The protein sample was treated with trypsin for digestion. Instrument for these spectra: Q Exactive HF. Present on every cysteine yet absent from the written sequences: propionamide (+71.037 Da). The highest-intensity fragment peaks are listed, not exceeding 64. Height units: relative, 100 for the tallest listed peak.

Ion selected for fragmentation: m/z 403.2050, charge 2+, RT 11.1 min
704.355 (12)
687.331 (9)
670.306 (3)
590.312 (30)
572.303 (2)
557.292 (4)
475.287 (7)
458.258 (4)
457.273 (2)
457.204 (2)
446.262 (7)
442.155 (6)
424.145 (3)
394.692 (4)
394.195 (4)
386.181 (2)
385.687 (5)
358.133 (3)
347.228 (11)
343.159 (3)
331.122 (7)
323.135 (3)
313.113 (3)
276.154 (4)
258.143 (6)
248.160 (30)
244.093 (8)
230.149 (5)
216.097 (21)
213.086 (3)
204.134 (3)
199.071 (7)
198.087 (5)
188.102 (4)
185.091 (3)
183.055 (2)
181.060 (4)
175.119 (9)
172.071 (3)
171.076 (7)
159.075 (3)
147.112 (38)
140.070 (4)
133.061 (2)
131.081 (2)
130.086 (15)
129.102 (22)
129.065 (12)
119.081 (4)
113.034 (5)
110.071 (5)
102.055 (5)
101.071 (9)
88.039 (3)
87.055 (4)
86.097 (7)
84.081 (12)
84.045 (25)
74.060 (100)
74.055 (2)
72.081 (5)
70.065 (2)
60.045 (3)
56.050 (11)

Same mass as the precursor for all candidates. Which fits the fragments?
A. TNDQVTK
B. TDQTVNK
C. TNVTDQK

Result: A, TNDQVTK.

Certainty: secure
Fragment assignments:
72.081: imm(V)
74.060: a(1)
84.045: imm(Q-NH3)
84.081: imm(K-NH3)
87.055: imm(N)
88.039: imm(D)
101.071: imm(Q)
129.102: y(1)-H2O
130.086: y(1)-NH3
147.112: y(1)
188.102: a(2)
198.087: b(2)-H2O
199.071: b(2)-NH3
216.097: b(2)
230.149: y(2)-H2O
244.093: int DQ
248.160: y(2)
313.113: b(3)-H2O
331.122: b(3)
343.159: int DQV
347.228: y(3)
358.133: int NDQ
394.195: precursor-H2O²⁺
394.692: precursor-NH3²⁺
442.155: b(4)-NH3
457.204: int NDQV
457.273: y(4)-H2O
458.258: y(4)-NH3
475.287: y(4)
572.303: y(5)-H2O
590.312: y(5)
687.331: y(6)-NH3
704.355: y(6)